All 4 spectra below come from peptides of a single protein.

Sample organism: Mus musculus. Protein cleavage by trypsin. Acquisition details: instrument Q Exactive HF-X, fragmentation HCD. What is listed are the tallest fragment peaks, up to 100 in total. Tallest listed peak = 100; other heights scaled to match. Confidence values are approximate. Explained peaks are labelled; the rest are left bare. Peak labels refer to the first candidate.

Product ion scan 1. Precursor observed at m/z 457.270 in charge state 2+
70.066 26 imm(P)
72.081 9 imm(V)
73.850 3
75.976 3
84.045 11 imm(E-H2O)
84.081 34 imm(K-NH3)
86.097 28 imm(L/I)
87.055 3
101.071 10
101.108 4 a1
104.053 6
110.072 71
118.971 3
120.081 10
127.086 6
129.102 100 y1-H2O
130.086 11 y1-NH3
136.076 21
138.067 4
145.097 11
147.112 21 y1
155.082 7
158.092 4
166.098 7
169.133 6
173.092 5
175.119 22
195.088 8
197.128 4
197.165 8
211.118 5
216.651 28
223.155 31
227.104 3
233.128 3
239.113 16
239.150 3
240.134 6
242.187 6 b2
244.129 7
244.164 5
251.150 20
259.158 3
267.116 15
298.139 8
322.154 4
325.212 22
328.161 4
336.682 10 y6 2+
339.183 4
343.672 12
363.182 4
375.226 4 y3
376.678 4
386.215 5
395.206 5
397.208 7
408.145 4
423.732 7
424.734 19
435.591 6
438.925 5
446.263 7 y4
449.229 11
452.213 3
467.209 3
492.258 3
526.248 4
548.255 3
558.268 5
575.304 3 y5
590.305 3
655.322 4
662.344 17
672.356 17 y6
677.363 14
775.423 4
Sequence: KIPEAVEK (almost certain)

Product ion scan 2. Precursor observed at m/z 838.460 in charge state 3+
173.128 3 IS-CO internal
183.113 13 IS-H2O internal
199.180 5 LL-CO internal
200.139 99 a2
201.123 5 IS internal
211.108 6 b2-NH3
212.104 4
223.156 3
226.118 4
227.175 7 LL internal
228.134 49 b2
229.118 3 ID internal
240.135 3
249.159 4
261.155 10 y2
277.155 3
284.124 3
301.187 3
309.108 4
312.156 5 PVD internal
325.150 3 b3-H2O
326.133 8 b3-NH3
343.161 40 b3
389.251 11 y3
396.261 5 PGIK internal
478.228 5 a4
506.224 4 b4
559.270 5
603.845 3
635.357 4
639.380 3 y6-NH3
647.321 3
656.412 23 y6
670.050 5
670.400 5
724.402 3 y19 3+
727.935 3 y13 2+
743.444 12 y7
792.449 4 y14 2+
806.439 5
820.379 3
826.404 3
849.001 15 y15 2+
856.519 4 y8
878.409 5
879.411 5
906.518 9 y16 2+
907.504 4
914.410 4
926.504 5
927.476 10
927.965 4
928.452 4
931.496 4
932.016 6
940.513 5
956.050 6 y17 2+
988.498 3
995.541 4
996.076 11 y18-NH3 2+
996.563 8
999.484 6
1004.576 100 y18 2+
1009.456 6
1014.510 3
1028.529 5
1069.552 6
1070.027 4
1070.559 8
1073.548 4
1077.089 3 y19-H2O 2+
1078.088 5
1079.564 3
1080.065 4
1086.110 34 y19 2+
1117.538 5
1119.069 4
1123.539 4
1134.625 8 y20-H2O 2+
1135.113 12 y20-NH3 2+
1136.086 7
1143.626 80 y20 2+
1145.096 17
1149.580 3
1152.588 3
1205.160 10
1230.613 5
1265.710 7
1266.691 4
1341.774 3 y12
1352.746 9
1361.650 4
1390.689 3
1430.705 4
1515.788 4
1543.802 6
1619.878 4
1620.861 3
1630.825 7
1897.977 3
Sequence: NIDYPVDLEISRELLSPGIKNK (almost certain)

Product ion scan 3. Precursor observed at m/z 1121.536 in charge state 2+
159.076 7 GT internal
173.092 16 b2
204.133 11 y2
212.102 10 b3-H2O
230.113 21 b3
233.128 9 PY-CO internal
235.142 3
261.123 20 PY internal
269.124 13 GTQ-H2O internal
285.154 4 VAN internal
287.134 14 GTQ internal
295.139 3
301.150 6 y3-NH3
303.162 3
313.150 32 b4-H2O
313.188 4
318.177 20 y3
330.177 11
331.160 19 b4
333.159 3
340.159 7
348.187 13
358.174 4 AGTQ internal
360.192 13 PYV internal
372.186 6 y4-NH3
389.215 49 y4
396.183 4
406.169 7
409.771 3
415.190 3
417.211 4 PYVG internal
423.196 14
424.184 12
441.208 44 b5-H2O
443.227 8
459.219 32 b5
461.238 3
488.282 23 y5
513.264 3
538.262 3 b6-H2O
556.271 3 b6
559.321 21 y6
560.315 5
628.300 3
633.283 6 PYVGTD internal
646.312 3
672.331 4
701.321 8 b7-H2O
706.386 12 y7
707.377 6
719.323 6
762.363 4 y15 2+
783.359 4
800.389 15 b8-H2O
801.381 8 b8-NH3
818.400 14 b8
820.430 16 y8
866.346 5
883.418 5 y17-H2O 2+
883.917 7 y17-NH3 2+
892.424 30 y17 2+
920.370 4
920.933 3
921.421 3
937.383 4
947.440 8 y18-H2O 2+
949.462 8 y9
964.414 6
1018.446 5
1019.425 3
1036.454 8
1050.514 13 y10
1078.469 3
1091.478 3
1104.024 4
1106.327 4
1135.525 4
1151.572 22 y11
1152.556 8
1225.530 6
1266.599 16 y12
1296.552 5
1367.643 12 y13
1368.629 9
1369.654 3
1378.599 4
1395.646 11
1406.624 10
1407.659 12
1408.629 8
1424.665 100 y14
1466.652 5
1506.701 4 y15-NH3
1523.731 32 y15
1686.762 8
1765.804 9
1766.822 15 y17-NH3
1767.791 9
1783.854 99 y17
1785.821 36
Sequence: TAGTQPYVGTDTTENFAVANGK (almost certain)

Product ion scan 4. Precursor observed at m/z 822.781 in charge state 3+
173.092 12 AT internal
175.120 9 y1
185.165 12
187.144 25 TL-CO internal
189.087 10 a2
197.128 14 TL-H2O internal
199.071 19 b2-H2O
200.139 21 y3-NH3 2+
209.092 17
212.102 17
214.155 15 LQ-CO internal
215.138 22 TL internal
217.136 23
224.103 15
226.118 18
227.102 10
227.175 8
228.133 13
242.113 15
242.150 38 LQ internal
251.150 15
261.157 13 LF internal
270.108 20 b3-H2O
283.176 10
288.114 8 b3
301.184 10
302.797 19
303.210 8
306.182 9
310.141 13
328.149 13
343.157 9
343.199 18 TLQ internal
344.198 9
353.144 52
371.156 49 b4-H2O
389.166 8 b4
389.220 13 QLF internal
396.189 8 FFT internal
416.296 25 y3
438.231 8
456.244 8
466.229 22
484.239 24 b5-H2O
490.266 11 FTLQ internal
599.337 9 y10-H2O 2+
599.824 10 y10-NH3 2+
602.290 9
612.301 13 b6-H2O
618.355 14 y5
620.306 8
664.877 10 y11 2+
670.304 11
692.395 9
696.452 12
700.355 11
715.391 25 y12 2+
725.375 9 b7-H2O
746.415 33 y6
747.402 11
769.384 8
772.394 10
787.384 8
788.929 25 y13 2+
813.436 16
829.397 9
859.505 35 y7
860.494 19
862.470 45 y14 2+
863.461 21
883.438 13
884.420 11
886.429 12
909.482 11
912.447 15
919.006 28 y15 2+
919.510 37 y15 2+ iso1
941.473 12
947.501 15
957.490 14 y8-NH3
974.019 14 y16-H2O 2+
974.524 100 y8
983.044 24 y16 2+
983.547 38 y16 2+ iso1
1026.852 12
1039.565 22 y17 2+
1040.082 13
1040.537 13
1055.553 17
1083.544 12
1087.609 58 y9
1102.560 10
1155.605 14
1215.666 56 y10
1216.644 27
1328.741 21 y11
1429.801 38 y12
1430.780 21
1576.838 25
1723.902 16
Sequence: ESATLQLFFTLQLDIQSDKIR (almost certain)

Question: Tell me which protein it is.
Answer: Ubiquitin carboxyl-terminal hydrolase 10 (Usp10, P52479).

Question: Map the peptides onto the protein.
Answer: KIPEAVEK (98-105), TAGTQPYVGTDTTENFAVANGK (260-281), ESATLQLFFTLQLDIQSDKIR (615-635), NIDYPVDLEISRELLSPGIKNK (697-718).

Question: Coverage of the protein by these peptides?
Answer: 9% (73 of 792 residues).